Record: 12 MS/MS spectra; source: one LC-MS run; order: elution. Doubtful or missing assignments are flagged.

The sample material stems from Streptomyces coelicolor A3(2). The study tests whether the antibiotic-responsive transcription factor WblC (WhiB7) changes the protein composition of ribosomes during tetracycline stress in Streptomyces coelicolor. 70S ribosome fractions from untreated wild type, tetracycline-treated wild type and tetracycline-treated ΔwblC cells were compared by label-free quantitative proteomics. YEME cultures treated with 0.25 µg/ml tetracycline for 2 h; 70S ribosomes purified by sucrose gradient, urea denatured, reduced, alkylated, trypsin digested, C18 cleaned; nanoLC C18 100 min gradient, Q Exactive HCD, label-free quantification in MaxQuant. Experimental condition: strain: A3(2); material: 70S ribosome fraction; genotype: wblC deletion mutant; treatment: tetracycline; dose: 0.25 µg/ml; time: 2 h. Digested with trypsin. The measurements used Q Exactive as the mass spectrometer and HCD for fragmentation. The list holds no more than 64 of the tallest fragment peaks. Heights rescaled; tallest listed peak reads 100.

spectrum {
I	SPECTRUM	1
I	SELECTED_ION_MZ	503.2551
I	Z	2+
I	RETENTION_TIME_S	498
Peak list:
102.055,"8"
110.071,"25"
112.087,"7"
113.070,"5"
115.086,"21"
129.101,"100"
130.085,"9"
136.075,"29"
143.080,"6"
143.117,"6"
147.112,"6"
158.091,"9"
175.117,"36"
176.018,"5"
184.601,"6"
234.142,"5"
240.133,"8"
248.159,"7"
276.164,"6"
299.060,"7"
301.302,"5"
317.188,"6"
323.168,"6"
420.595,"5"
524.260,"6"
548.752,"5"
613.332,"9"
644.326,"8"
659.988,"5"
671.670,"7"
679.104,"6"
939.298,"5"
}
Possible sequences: no reliable match

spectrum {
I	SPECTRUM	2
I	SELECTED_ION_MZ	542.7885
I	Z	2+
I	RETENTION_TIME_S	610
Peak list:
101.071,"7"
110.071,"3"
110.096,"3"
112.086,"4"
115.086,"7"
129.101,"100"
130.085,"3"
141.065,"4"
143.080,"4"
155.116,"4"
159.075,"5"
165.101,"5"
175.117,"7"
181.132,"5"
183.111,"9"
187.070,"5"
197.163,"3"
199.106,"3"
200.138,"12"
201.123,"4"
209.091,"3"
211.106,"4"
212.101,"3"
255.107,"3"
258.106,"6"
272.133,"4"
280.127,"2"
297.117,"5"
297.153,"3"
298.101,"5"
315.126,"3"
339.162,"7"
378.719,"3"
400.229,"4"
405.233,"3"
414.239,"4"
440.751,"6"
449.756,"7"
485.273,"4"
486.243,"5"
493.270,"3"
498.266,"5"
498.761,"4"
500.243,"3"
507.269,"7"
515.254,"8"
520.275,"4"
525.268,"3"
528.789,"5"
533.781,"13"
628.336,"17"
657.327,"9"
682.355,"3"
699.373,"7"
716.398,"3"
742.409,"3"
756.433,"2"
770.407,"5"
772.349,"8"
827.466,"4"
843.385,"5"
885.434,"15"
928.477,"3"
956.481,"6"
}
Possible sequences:
1. AAATAQTPPTR (prob. 0.70)
Marked peaks: 101.07: imm. Q, 112.09: imm. R-NH3, 115.09: a2, 143.08: b2, 175.12: y1, 297.15: b4-H2O, 498.27: y10-H2O^2+, 498.76: y10-NH3^2+, 507.27: y10^2+, 533.78: p-H2O^2+, 699.37: y6, 770.41: y7

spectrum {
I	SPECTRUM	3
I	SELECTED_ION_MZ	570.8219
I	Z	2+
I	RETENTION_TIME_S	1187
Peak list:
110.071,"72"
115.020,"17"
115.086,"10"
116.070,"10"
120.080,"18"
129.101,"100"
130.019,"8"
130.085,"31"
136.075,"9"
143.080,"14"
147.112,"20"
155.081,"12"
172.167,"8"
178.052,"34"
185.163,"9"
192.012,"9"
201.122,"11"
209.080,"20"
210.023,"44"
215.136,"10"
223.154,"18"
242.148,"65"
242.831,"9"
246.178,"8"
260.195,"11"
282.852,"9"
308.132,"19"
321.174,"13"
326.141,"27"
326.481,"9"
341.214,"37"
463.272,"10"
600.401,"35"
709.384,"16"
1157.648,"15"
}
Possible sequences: no reliable match

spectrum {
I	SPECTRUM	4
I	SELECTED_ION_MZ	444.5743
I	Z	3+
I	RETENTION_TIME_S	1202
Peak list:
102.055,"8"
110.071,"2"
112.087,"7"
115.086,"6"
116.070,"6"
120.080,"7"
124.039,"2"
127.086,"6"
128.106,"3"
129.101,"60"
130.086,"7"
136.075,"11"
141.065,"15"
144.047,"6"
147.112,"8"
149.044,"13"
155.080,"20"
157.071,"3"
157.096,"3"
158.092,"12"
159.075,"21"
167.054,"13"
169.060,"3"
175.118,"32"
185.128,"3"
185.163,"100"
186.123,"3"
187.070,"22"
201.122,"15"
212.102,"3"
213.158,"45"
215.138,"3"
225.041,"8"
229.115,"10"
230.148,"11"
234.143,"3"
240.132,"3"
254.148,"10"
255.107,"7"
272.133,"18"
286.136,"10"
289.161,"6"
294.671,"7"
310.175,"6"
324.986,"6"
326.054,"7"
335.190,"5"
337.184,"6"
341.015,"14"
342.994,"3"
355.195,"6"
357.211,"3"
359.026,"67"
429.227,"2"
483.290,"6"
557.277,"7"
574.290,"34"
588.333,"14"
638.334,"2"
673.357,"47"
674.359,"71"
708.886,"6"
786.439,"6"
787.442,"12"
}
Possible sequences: unknown

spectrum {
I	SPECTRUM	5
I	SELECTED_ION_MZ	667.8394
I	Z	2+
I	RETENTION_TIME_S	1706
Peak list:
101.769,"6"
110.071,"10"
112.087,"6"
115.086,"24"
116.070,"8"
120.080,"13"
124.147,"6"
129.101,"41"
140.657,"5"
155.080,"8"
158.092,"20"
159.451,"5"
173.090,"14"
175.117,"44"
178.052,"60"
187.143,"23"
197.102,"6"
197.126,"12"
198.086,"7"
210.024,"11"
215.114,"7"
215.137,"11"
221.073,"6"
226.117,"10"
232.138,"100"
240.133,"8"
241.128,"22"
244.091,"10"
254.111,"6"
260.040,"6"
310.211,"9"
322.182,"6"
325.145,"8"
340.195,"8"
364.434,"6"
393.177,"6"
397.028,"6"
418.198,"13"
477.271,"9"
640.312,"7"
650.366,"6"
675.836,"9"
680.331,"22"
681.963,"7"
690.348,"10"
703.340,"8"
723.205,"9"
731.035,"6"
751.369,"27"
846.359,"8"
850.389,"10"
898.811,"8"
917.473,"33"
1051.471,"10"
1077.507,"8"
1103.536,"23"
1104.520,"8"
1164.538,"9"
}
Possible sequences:
1. TRVQFAVDADGR (prob. 0.90)
Calculated monoisotopic mass: 1333.6739 Da
Marked peaks: 112.09: imm. R-NH3, 120.08: imm. F, 158.09: y1-NH3, 175.12: y1, 215.11: y2-NH3, 232.14: y2, 241.13: b2-NH3, 244.09: int(ADG), 340.20: b3-NH3, 418.20: y4, 850.39: y8, 917.47: b8, 1077.51: y10, 1103.54: b10

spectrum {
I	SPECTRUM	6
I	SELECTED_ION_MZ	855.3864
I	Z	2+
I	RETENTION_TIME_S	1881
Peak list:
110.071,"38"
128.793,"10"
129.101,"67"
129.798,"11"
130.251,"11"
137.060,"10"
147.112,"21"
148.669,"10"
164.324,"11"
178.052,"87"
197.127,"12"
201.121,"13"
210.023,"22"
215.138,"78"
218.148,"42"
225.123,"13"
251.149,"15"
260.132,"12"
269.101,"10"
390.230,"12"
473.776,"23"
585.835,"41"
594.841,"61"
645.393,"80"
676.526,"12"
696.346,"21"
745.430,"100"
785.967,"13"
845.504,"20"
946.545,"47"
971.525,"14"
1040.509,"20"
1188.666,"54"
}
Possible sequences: none found

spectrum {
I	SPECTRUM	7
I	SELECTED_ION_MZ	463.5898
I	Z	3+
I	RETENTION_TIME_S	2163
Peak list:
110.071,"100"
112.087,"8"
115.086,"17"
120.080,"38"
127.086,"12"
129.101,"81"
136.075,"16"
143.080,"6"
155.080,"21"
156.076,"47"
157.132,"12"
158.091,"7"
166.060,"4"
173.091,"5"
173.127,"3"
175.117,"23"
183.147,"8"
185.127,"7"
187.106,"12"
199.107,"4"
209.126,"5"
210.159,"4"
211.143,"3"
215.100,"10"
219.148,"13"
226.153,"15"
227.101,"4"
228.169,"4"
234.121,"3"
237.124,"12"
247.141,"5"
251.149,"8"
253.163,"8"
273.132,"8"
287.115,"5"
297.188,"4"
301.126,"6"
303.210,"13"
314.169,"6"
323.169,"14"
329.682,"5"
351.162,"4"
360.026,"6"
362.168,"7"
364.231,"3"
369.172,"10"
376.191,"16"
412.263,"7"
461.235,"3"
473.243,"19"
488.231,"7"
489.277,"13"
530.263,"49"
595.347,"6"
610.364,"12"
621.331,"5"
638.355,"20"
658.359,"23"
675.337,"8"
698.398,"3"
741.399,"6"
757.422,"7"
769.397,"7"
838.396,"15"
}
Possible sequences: none found

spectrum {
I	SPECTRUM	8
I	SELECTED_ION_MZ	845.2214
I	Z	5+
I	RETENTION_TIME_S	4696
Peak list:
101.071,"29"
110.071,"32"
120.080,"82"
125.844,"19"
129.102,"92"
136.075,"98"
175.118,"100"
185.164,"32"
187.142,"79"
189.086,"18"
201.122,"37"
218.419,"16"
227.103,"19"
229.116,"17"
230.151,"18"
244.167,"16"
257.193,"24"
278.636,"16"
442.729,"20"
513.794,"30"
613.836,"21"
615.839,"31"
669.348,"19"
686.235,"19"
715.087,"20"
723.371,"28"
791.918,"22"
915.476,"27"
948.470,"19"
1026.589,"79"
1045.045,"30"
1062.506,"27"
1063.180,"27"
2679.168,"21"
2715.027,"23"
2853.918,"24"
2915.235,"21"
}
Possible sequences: none found

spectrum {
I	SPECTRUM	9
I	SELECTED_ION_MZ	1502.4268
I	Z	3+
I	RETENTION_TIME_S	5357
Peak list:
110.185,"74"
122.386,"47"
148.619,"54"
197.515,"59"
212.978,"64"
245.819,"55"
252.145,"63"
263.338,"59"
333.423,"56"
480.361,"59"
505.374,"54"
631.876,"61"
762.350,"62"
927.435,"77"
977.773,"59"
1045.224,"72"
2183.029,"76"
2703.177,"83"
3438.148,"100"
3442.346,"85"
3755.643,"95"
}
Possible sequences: unidentified

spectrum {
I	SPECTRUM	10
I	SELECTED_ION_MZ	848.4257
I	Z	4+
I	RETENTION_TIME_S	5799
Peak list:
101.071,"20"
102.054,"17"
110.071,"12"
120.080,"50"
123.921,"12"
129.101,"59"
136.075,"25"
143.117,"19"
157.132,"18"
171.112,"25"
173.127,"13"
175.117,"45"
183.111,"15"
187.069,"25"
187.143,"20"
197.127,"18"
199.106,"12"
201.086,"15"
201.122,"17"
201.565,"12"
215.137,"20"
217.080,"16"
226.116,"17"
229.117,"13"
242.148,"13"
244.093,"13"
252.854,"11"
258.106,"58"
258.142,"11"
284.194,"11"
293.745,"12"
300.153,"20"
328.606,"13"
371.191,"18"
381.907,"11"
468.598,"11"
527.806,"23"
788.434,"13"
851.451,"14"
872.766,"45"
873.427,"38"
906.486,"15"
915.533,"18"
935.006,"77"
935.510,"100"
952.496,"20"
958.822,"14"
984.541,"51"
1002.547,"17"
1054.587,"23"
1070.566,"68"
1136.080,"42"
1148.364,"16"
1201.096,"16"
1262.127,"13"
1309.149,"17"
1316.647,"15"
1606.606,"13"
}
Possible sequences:
1. IGEAFSGISEEMGDVGLAIQRAEDKTAQLQAR (prob. 0.90)
Calculated monoisotopic mass: 3389.6885 Da
Marked peaks: 101.07: imm. Q, 102.05: imm. E, 120.08: imm. F, 143.12: a2, 171.11: b2, 175.12: y1, 242.15: int(GLA), 258.11: int(GEA), 258.14: int(SGI), 300.15: b3, 371.19: b4, 872.77: y24^3+, 906.49: y16^2+, 915.53: y8, 935.01: y17^2+, 935.51: y17^2+ isotope, 984.54: y18^2+, 1070.57: y20^2+, 1136.08: y21^2+

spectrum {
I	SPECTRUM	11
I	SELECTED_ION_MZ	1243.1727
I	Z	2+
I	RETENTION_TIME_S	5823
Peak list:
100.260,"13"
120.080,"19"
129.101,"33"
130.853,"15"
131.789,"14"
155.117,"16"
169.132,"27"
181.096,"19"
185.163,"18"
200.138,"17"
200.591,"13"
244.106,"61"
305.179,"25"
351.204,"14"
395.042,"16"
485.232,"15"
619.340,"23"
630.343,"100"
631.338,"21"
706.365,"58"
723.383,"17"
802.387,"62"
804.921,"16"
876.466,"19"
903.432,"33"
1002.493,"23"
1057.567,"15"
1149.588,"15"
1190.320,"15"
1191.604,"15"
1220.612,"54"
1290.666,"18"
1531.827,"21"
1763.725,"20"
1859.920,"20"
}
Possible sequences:
1. VLGQGEISVALQVTVDAVSGSAKEK (prob. 0.90)
Calculated monoisotopic mass: 2484.3435 Da
Marked peaks: 129.10: y1-H2O, 185.16: a2, 619.34: y6, 706.37: y7, 876.47: y9, 1191.60: y12, 1290.67: y13, 1531.83: y15

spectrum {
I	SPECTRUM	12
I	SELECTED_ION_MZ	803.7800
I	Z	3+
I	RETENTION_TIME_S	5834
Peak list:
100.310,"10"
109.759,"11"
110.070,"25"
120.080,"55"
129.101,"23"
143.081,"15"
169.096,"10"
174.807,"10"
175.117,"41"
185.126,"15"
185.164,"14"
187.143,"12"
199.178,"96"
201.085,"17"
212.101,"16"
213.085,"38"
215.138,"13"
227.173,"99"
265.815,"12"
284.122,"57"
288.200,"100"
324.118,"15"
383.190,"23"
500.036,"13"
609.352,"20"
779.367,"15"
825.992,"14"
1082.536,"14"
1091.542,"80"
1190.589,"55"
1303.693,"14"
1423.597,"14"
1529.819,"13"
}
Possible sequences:
1. ILAAEPDAVLLIVGGGPYEKDLR (prob. 0.60)
Marked peaks: 143.08: int(AA), 175.12: y1, 185.13: int(LA), 199.18: a2, 201.09: int(AE), 212.10: int(GGP), 213.09: int(PD), 227.17: b2, 284.12: int(PDA), 288.20: y2, 383.19: int(PDAV), 609.35: int(PDAVLL), 1091.54: y10, 1303.69: y12